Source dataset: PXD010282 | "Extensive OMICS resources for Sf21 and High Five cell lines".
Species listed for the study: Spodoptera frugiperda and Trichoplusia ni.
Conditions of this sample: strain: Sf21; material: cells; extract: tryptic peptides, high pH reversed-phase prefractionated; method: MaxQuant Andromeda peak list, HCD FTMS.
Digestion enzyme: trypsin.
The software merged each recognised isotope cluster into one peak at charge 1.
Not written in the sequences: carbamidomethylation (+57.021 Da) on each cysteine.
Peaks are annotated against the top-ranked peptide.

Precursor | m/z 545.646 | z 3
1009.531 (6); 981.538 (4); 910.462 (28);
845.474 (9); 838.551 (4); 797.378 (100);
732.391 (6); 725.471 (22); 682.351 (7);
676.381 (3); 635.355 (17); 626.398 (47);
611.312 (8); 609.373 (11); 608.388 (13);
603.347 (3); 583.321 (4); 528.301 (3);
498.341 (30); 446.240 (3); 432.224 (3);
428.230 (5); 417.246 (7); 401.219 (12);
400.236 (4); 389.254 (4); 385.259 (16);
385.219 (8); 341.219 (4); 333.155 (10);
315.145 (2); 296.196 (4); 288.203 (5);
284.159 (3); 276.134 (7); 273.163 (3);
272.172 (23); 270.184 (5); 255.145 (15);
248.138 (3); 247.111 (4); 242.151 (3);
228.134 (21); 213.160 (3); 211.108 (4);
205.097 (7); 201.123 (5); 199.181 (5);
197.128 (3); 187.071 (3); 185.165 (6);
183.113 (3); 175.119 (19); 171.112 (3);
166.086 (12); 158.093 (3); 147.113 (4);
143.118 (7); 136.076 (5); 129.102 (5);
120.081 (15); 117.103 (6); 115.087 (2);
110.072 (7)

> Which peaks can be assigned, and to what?
175.119 y1, 272.172 y2, 385.259 y3, 498.341 y4, 626.398 y5, 725.471 y6, 838.551 y7, 385.219 b3, 611.312 b5, 682.351 b6, 797.378 b7, 910.462 b8, 1009.531 b9, 158.093 y1-NH3, 255.145 y2-NH3, 609.373 y5-NH3, 583.321 a5, 981.538 a9, 185.165 internal IV-CO, 187.071 internal AD, 213.160 internal IV, 228.134 internal VQ, 242.151 internal QL, 341.219 internal IVQ

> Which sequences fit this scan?
IRDPEADIVQLLPR, probability 99%

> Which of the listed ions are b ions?
b3, b5, b6, b7, b8 and b9.

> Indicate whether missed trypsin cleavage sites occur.
1, namely after R2.